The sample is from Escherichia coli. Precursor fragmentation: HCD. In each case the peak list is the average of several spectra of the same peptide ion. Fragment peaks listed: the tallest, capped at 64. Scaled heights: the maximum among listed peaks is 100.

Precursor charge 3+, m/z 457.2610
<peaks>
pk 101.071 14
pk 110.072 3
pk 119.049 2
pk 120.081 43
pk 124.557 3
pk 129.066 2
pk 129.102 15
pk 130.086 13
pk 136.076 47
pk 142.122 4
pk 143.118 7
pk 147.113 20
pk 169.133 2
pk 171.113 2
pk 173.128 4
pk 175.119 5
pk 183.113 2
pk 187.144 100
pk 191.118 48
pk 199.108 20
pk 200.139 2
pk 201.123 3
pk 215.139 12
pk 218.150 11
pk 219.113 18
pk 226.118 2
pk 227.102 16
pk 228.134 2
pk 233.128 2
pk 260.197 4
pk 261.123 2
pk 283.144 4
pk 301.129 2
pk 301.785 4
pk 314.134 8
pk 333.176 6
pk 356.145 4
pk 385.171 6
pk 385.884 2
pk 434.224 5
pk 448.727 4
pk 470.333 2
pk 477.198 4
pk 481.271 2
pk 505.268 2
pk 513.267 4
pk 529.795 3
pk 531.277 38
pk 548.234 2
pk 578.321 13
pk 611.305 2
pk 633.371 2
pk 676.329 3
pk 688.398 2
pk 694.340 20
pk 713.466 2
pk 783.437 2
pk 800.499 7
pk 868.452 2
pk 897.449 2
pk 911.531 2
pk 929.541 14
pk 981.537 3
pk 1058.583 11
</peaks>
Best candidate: TLPEESSRPIIK
Confidence in the match: 99%
Other possibilities: none
Mods: none
Molecular formula: C60H104N16O20
Calculated monoisotopic mass: 1368.7613 Da
Bonds covered: 9 of 11
Protein: 1-deoxyxylulose-5-phosphate synthase YajO (yajO, P77735)
Protein positions: 34-45
Protein's organism: Escherichia coli
Order not fixed by the main ion series: T1-L2, S7-R8
Fragment annotation: y3++ 187.144; y1 147.113; y1-H2O 129.102; y8 929.541; y1-NH3 130.086; y10++ 578.321; b2 215.139; y9 1058.583; y7 800.499; y2 260.197; int PEE 356.145; y9++ 529.795; y10+++ 385.884; y4 470.333; y6 713.466; y8-H2O 911.531